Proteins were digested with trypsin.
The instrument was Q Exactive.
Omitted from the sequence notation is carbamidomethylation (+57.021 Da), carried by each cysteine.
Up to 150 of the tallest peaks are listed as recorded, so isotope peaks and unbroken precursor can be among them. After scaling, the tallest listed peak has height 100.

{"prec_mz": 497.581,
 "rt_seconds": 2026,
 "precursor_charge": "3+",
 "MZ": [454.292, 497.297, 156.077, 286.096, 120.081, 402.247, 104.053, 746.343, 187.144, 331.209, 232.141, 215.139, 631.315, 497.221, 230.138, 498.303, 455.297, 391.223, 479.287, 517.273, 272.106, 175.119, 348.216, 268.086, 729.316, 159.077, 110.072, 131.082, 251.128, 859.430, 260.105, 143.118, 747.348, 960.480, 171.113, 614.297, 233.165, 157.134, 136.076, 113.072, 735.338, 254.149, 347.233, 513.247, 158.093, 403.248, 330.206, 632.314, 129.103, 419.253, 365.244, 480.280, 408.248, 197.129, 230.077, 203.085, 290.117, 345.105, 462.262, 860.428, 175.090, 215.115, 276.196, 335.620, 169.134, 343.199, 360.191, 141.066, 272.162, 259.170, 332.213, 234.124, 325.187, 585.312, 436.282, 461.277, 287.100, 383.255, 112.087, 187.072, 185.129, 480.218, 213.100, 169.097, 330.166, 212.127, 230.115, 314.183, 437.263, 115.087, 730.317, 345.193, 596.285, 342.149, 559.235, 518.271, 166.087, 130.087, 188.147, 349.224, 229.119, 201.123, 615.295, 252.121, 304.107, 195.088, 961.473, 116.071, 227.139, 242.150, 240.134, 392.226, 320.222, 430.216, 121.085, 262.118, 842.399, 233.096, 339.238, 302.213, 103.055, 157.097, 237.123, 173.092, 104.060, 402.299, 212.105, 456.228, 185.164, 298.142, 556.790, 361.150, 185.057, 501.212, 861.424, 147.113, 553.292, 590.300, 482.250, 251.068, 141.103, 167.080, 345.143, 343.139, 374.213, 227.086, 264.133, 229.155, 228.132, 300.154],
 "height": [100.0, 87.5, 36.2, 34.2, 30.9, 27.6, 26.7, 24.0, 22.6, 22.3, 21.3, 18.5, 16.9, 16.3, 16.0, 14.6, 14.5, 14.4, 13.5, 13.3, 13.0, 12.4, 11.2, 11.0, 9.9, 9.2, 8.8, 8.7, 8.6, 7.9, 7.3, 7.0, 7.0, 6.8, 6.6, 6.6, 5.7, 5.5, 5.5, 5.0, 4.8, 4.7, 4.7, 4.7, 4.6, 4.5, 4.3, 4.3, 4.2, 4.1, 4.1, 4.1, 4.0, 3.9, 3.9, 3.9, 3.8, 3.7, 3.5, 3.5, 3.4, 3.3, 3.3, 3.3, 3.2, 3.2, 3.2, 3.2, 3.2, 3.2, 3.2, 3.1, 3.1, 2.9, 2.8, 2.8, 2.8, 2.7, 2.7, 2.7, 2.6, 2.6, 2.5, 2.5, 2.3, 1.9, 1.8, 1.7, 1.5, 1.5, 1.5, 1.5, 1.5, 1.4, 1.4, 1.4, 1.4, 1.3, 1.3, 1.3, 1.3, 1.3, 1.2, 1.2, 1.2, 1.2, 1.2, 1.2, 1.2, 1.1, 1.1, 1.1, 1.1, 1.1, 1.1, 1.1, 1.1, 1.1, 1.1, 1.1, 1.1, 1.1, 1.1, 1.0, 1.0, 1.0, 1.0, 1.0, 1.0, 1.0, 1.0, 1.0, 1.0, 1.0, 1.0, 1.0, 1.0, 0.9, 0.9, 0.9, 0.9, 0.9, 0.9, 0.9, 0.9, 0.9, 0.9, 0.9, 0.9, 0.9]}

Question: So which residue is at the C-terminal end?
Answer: That is arginine (R).

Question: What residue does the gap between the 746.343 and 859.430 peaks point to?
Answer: The gap is 113.087, which matches leucine or isoleucine (L/I), residue mass 113.084.

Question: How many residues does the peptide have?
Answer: Length: 15 residues.

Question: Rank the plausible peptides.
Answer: GTMAGLTLDNDAVGR, 99%

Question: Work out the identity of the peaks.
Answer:
imm M 104.05
imm R-NH3 112.09
a(2) 131.08
b(2)-H2O 141.07
y(1)-NH3 158.09
b(2) 159.08
y(1) 175.12
y(2)-NH3 215.12
y(2) 232.14
int AGL 242.15
int GLT-H2O 254.15
int MAG 260.11
b(3)-H2O 272.11
int GLT 272.16
b(3) 290.12
y(3)-NH3 314.18
int TLD 330.17
y(3) 331.21
y(3) 13C 332.21
int AGLT 343.20
int DND 345.11
b(4) 361.15
y(4) 402.25
y(4) 13C 403.25
y(8)²⁺ 430.22
b(6)-H2O 513.25
y(5) 517.27
y(11)-H2O²⁺ 556.79
b(7)-H2O 614.30
b(7)-H2O 13C 615.30
y(6) 631.32
y(6) 13C 632.31
y(7)-NH3 729.32
y(7)-NH3 13C 730.32
y(7) 746.34
y(7) 13C 747.35
y(8) 859.43
y(8) 13C 860.43
y(8) 13C2 861.42
y(9) 960.48

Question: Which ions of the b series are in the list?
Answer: b2, b3 and b4.

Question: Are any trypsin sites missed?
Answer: The peptide contains none.